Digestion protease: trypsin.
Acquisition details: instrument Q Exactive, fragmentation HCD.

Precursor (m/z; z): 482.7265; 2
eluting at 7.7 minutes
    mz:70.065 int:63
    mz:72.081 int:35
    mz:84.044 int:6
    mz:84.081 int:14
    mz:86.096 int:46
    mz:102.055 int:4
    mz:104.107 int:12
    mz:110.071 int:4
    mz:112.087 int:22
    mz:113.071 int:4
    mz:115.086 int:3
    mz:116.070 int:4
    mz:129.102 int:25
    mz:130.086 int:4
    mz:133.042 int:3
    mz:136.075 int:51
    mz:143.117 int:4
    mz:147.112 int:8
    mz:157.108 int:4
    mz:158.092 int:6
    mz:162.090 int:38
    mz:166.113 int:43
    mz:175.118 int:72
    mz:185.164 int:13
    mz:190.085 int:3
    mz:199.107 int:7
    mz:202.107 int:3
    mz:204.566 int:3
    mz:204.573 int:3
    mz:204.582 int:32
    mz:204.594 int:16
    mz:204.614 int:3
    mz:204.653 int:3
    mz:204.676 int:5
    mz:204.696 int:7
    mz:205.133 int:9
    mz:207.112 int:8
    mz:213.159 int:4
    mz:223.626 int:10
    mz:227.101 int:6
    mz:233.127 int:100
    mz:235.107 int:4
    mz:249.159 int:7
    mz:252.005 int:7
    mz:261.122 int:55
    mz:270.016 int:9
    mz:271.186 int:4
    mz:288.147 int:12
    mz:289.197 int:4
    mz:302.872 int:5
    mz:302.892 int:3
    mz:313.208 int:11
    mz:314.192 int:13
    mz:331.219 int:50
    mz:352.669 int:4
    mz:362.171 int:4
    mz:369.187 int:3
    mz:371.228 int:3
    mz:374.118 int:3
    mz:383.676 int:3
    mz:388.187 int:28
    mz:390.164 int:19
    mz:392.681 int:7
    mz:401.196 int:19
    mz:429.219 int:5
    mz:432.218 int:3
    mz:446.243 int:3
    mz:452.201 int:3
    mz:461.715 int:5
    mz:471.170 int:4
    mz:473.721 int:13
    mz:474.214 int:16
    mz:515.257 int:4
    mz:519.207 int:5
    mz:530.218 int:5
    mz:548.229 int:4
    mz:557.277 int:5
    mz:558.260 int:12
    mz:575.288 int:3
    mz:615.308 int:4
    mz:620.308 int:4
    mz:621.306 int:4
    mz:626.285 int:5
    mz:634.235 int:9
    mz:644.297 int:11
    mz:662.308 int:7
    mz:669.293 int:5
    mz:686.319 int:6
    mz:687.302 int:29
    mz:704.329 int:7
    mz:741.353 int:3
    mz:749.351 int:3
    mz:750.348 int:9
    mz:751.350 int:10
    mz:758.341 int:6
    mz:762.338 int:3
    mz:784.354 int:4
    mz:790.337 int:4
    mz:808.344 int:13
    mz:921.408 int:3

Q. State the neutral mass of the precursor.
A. With 1.00728 as the proton mass, (m/z − 1.00728) × 2 = 963.438 Da.

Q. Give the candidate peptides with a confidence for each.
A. (+26)-YAEEDRR
Certainty: fairly high, 90%
Not ruled out: none in contention

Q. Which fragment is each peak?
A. a2 at 233.13, y1 at 175.12, b2 at 261.12, imm(Y) at 136.08, y2 at 331.22, a1 at 162.09, y5-NH3 at 687.30, y6 2+ at 388.19, imm(R-NH3) at 112.09, b3 at 390.16, p-NH3 2+ at 474.21, y2-NH3 at 314.19, p-H2O 2+ at 473.72, y4 2+ at 288.15, y4-NH3 at 558.26, y2-H2O at 313.21, b5 at 634.24, y5 at 704.33, y5-H2O at 686.32, imm(E-H2O) at 84.04, y6-NH3 at 758.34, y1-NH3 at 158.09, y3-NH3 at 429.22, int(EEDR) at 530.22, b4 at 519.21, y4-H2O at 557.28, imm(E) at 102.06, y1-H2O at 157.11, b6 at 790.34, a3 at 362.17, y5 2+ at 352.67, y4 at 575.29, int(EED) at 374.12, b1 at 190.09, a6 at 762.34, y3 at 446.24

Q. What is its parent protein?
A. Stress-70 protein, mitochondrial (Hspa9, P38647), residues 568 to 574.

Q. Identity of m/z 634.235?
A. m/z 634.235 is due to b5, that is, the first 5 residues (YAEED), charge 1+.

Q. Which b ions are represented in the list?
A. b1, b2, b3, b4, b5 and b6.

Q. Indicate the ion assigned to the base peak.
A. The identity of the m/z 233.127 peak is a2: the first 2 residues (YA), charge 1+, minus CO.